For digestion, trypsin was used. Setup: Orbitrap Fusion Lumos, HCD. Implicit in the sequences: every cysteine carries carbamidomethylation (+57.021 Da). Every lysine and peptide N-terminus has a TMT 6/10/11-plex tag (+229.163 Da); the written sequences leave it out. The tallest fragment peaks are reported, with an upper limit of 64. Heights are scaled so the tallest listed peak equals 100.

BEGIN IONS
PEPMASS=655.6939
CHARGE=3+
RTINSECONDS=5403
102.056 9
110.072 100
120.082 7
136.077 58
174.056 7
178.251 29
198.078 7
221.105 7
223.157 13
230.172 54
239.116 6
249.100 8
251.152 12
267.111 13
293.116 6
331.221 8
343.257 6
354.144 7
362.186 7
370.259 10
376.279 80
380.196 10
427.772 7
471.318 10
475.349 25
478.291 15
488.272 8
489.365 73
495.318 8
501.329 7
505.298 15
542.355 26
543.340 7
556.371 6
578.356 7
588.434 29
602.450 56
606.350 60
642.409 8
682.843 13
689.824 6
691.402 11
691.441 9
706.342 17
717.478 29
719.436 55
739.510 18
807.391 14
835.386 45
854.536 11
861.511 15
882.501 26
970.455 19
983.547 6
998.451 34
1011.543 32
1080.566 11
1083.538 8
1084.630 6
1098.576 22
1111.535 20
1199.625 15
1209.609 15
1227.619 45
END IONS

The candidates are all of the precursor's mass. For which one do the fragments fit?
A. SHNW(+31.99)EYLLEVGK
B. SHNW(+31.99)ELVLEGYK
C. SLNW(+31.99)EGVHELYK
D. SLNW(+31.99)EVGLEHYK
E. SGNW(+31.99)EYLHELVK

E (SGNW(+31.99)EYLHELVK). For the b and y ions, the match counts are 1 for A, 1 for B, 1 for C, 2 for D and 11 for E.

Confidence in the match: strong, 90%
Interpreted peaks:
376.279 → y1 +K
475.349 → y2 +V
588.434 → y3 +L
717.478 → y4 +E
854.536 → y5 +H
427.772 → y5++
488.272 → b3 +SGN
706.342 → b4 +W(+31.99)
835.386 → b5 +E
998.451 → b6 +Y
1111.535 → b7 +L
807.391 → a5
970.455 → a6
1083.538 → a7
362.186 → internal LHE-H2O
380.196 → internal LHE
102.056 → E immonium
110.072 → H immonium
136.077 → Y immonium
230.172 → cleaved tag